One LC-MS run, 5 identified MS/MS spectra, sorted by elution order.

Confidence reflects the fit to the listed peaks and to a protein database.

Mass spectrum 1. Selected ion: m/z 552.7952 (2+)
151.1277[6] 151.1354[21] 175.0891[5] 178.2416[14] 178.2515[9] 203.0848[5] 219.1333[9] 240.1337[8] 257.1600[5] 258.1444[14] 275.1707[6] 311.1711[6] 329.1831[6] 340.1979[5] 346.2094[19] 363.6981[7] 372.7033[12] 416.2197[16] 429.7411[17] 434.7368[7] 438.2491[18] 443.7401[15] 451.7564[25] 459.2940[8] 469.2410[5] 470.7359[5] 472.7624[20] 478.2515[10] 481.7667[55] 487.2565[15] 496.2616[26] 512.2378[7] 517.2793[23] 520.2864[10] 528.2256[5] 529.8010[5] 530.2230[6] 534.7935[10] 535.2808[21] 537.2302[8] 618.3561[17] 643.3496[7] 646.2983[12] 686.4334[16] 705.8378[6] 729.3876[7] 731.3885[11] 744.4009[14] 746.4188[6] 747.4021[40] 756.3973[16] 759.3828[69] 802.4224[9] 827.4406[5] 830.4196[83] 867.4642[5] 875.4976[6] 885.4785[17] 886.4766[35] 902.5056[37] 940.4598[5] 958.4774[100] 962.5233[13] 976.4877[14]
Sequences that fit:
- AMSERALAQK - 99%
Precursor mass error: +0.1 ppm | Backbone bonds with an ion: 7 of 9 | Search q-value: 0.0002 | Residues the ladder does not order: S3-E4, R5-A6
Identified fragments:
151.1277[6] [?] 151.1354[21] [?] 175.0891[5] [a2] 178.2416[14] [?] 178.2515[9] [?] 203.0848[5] [b2] 219.1333[9] [?] 240.1337[8] [?] 257.1600[5] [y2-H2O] 258.1444[14] [y2-NH3] 275.1707[6] [y2] 311.1711[6] [?] 329.1831[6] [y3-NH3] 340.1979[5] [?] 346.2094[19] [y3] 363.6981[7] [?] 372.7033[12] [?] 416.2197[16] [?] 429.7411[17] [?] 434.7368[7] [?] 438.2491[18] [?] 443.7401[15] [?] 451.7564[25] [y8 2+] 459.2940[8] [y4] 469.2410[5] [?] 470.7359[5] [b9-H2O 2+] 472.7624[20] [?] 478.2515[10] [?] 481.7667[55] [?] 487.2565[15] [?] 496.2616[26] [?] 512.2378[7] [?] 517.2793[23] [y9 2+] 520.2864[10] [?] 528.2256[5] [?] 529.8010[5] [?] 530.2230[6] [?] 534.7935[10] [?] 535.2808[21] [?] 537.2302[8] [?] 618.3561[17] [?] 643.3496[7] [?] 646.2983[12] [b6] 686.4334[16] [y6] 705.8378[6] [?] 729.3876[7] [?] 731.3885[11] [a7] 744.4009[14] [?] 746.4188[6] [?] 747.4021[40] [?] 756.3973[16] [?] 759.3828[69] [b7] 802.4224[9] [a8] 827.4406[5] [?] 830.4196[83] [b8] 867.4642[5] [?] 875.4976[6] [?] 885.4785[17] [y8-NH3] 886.4766[35] [?] 902.5056[37] [y8] 940.4598[5] [b9-H2O] 958.4774[100] [b9] 962.5233[13] [?] 976.4877[14] [?]
Looks chimeric with: AASKERSGVSL, charge 2, m/z 552.80; its peaks: 219.1333 -> y2, 618.3561 -> y6, 643.3496 -> b6, 747.4021 -> y7, 875.4976 -> y8, 886.4766 -> b9, 962.5233 -> y9

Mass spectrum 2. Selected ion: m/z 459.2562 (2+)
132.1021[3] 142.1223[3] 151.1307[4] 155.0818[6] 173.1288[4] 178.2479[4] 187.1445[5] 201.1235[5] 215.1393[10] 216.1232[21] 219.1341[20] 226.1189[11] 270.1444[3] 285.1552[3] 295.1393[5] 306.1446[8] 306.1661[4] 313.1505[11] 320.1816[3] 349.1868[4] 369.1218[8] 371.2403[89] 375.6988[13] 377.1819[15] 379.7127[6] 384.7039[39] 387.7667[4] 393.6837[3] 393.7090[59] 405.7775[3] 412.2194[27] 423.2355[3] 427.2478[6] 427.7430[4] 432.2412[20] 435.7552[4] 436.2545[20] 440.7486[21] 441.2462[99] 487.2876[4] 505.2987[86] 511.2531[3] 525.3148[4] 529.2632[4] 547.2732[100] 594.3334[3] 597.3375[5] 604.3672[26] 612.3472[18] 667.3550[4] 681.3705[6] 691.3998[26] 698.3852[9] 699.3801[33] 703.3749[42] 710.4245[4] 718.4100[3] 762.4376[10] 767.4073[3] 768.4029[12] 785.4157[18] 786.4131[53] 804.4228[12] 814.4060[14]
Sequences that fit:
- LTRPGSSSL - 99%
Precursor mass error: +0.1 ppm | Backbone bonds with an ion: 7 of 8 | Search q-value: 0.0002 | Residues the ladder does not order: P4-G5
Identified fragments:
132.1021[3] [y1] 142.1223[3] [?] 151.1307[4] [?] 155.0818[6] [int(PG)] 173.1288[4] [?] 178.2479[4] [?] 187.1445[5] [a2] 201.1235[5] [y2-H2O] 215.1393[10] [b2] 216.1232[21] [?] 219.1341[20] [y2] 226.1189[11] [?] 270.1444[3] [?] 285.1552[3] [?] 295.1393[5] [?] 306.1446[8] [?] 306.1661[4] [y3] 313.1505[11] [?] 320.1816[3] [?] 349.1868[4] [?] 369.1218[8] [?] 371.2403[89] [b3] 375.6988[13] [?] 377.1819[15] [?] 379.7127[6] [?] 384.7039[39] [b8-H2O 2+] 387.7667[4] [?] 393.6837[3] [?] 393.7090[59] [b8 2+] 405.7775[3] [?] 412.2194[27] [?] 423.2355[3] [?] 427.2478[6] [?] 427.7430[4] [?] 432.2412[20] [?] 435.7552[4] [?] 436.2545[20] [?] 440.7486[21] [?] 441.2462[99] [?] 487.2876[4] [?] 505.2987[86] [?] 511.2531[3] [?] 525.3148[4] [b5] 529.2632[4] [y6-H2O] 547.2732[100] [y6] 594.3334[3] [b6-H2O] 597.3375[5] [?] 604.3672[26] [?] 612.3472[18] [b6] 667.3550[4] [?] 681.3705[6] [b7-H2O] 691.3998[26] [?] 698.3852[9] [?] 699.3801[33] [b7] 703.3749[42] [y7] 710.4245[4] [?] 718.4100[3] [?] 762.4376[10] [?] 767.4073[3] [?] 768.4029[12] [b8-H2O] 785.4157[18] [?] 786.4131[53] [b8] 804.4228[12] [y8] 814.4060[14] [?]

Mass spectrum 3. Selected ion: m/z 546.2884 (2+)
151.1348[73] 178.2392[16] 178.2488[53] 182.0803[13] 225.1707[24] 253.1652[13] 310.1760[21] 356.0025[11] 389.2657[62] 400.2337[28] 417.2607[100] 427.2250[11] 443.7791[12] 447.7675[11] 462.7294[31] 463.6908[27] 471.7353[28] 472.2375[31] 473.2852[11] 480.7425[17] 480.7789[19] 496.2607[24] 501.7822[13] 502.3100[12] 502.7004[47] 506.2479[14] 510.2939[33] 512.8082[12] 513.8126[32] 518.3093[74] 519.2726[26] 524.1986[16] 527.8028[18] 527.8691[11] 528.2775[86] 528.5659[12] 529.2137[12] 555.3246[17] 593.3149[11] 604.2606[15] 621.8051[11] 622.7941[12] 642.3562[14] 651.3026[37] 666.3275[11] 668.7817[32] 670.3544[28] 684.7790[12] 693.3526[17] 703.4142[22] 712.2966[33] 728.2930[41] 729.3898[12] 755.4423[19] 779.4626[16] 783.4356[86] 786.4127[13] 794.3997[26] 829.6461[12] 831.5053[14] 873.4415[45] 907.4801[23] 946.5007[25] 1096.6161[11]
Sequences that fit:
- SPLTRSSGSSL - 90%
Precursor mass error: +0.4 ppm | Backbone bonds with an ion: 9 of 10 | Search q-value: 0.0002 | Residues the ladder does not order: S1-P2
Identified fragments:
151.1348[73] [?] 178.2392[16] [?] 178.2488[53] [?] 182.0803[13] [?] 225.1707[24] [?] 253.1652[13] [?] 310.1760[21] [?] 356.0025[11] [?] 389.2657[62] [?] 400.2337[28] [?] 417.2607[100] [?] 427.2250[11] [?] 443.7791[12] [?] 447.7675[11] [?] 462.7294[31] [?] 463.6908[27] [?] 471.7353[28] [b10-H2O 2+] 472.2375[31] [b10-H2O 2+ 13C] 473.2852[11] [?] 480.7425[17] [b10 2+] 480.7789[19] [?] 496.2607[24] [?] 501.7822[13] [?] 502.3100[12] [?] 502.7004[47] [?] 506.2479[14] [?] 510.2939[33] [?] 512.8082[12] [?] 513.8126[32] [?] 518.3093[74] [?] 519.2726[26] [?] 524.1986[16] [?] 527.8028[18] [?] 527.8691[11] [?] 528.2775[86] [?] 528.5659[12] [?] 529.2137[12] [?] 555.3246[17] [b5] 593.3149[11] [?] 604.2606[15] [?] 621.8051[11] [?] 622.7941[12] [?] 642.3562[14] [b6] 651.3026[37] [?] 666.3275[11] [?] 668.7817[32] [?] 670.3544[28] [?] 684.7790[12] [?] 693.3526[17] [y7] 703.4142[22] [?] 712.2966[33] [?] 728.2930[41] [?] 729.3898[12] [b7] 755.4423[19] [?] 779.4626[16] [?] 783.4356[86] [?] 786.4127[13] [b8] 794.3997[26] [y8] 829.6461[12] [?] 831.5053[14] [?] 873.4415[45] [b9] 907.4801[23] [y9] 946.5007[25] [?] 1096.6161[11] [?]

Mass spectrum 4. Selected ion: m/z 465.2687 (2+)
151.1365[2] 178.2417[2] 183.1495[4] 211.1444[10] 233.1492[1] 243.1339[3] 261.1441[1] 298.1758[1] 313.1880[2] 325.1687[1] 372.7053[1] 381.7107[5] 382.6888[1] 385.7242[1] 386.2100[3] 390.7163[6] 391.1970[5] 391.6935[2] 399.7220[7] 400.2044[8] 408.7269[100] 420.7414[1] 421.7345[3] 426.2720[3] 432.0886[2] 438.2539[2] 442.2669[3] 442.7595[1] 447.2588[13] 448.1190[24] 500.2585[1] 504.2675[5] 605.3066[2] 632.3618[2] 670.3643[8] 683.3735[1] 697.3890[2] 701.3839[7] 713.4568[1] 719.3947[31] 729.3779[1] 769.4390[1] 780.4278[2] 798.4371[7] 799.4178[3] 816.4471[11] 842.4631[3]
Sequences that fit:
- LPSKPSSTL - 99%
Precursor mass error: -0.1 ppm | Backbone bonds with an ion: 6 of 8 | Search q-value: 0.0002 | Residues the ladder does not order: P5-S7
Identified fragments:
151.1365[2] [?] 178.2417[2] [?] 183.1495[4] [a2] 211.1444[10] [b2] 233.1492[1] [y2] 243.1339[3] [?] 261.1441[1] [?] 298.1758[1] [b3] 313.1880[2] [int(PSK)] 325.1687[1] [?] 372.7053[1] [?] 381.7107[5] [?] 382.6888[1] [?] 385.7242[1] [?] 386.2100[3] [?] 390.7163[6] [b8-H2O 2+] 391.1970[5] [?] 391.6935[2] [?] 399.7220[7] [b8 2+] 400.2044[8] [?] 408.7269[100] [y8 2+] 420.7414[1] [?] 421.7345[3] [?] 426.2720[3] [b4] 432.0886[2] [?] 438.2539[2] [?] 442.2669[3] [?] 442.7595[1] [?] 447.2588[13] [?] 448.1190[24] [?] 500.2585[1] [?] 504.2675[5] [y5] 605.3066[2] [?] 632.3618[2] [y6] 670.3643[8] [?] 683.3735[1] [?] 697.3890[2] [b7] 701.3839[7] [y7-H2O] 713.4568[1] [?] 719.3947[31] [y7] 729.3779[1] [?] 769.4390[1] [?] 780.4278[2] [b8-H2O] 798.4371[7] [b8] 799.4178[3] [y8-NH3] 816.4471[11] [y8] 842.4631[3] [?]

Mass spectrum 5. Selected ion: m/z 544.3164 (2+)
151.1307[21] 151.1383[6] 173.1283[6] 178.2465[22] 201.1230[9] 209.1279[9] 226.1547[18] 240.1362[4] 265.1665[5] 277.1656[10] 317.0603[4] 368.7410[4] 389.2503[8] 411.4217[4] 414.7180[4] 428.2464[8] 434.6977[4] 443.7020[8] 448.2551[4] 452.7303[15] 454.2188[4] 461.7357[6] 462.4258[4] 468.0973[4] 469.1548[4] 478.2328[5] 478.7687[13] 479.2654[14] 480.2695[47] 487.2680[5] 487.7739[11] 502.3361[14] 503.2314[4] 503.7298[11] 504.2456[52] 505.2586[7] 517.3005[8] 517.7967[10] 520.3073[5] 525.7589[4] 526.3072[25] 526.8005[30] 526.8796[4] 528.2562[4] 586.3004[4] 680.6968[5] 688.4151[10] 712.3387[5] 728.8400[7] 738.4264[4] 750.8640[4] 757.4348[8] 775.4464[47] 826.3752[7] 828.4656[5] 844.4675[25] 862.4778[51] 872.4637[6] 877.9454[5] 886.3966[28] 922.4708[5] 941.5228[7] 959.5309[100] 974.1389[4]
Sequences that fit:
- KPSSWLRTL - 99%
Precursor mass error: -0.3 ppm | Backbone bonds with an ion: 8 of 8 | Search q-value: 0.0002 | Residues the ladder does not order: none
Identified fragments:
151.1307[21] [?] 151.1383[6] [?] 173.1283[6] [?] 178.2465[22] [?] 201.1230[9] [?] 209.1279[9] [b2-NH3] 226.1547[18] [b2] 240.1362[4] [?] 265.1665[5] [?] 277.1656[10] [?] 317.0603[4] [?] 368.7410[4] [?] 389.2503[8] [y3] 411.4217[4] [?] 414.7180[4] [?] 428.2464[8] [b7 2+] 434.6977[4] [?] 443.7020[8] [?] 448.2551[4] [?] 452.7303[15] [?] 454.2188[4] [?] 461.7357[6] [?] 462.4258[4] [?] 468.0973[4] [?] 469.1548[4] [?] 478.2328[5] [?] 478.7687[13] [b8 2+] 479.2654[14] [?] 480.2695[47] [y8 2+] 487.2680[5] [?] 487.7739[11] [?] 502.3361[14] [y4] 503.2314[4] [?] 503.7298[11] [?] 504.2456[52] [?] 505.2586[7] [?] 517.3005[8] [?] 517.7967[10] [?] 520.3073[5] [?] 525.7589[4] [?] 526.3072[25] [?] 526.8005[30] [?] 526.8796[4] [?] 528.2562[4] [?] 586.3004[4] [b5] 680.6968[5] [?] 688.4151[10] [y5] 712.3387[5] [?] 728.8400[7] [?] 738.4264[4] [?] 750.8640[4] [?] 757.4348[8] [y6-H2O] 775.4464[47] [y6] 826.3752[7] [?] 828.4656[5] [?] 844.4675[25] [y7-H2O] 862.4778[51] [y7] 872.4637[6] [?] 877.9454[5] [?] 886.3966[28] [?] 922.4708[5] [?] 941.5228[7] [y8-H2O] 959.5309[100] [y8] 974.1389[4] [?]

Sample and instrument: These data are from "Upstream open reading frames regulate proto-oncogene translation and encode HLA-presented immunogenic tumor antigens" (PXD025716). The sample under study is from Homo sapiens. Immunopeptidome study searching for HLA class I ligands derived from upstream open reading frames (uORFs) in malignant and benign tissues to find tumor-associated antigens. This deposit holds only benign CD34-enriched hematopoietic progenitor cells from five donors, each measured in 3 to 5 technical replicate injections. The sample: material: CD34-enriched hematopoietic progenitor cells from mobilized blood; clinical group: benign (no hematological malignancy); extract: HLA class I peptides (W6/32 immunoaffinity); method: nano-LC-MS/MS, Orbitrap Fusion Lumos, CID, positive. Measurement was carried out with no protease digestion. MS2 fragmentation method: CID.